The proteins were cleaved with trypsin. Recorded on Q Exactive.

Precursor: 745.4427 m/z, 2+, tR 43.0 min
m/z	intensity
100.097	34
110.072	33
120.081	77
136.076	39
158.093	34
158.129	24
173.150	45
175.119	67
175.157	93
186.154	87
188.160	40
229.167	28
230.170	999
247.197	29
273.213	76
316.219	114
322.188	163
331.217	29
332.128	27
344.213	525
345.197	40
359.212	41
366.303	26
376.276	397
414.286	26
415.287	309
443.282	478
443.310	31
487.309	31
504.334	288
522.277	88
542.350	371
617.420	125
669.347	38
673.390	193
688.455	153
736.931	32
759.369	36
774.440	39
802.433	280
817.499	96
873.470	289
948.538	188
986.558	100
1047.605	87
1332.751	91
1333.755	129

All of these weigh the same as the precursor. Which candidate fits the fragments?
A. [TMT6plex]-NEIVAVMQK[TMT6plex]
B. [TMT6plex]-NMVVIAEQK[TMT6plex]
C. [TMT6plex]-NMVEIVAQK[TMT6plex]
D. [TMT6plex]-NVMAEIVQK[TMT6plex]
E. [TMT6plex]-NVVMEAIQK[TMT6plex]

E, sequence [TMT6plex]-NVVMEAIQK[TMT6plex].

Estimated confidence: 0.99
Interpreted peaks:
- cleaved tag, 230.170
- a1, 316.219
- int MEA, 332.128
- b1, 344.213
- y1, 376.276
- a2, 415.287
- b2, 443.282
- y2-NH3, 487.309
- y2, 504.334
- b3, 542.350
- y3, 617.420
- b4, 673.390
- y4, 688.455
- prec-NH3²⁺, 736.931
- a5, 774.440
- b5, 802.433
- y5, 817.499
- b6, 873.470
- y6, 948.538
- b7, 986.558
- y7, 1047.605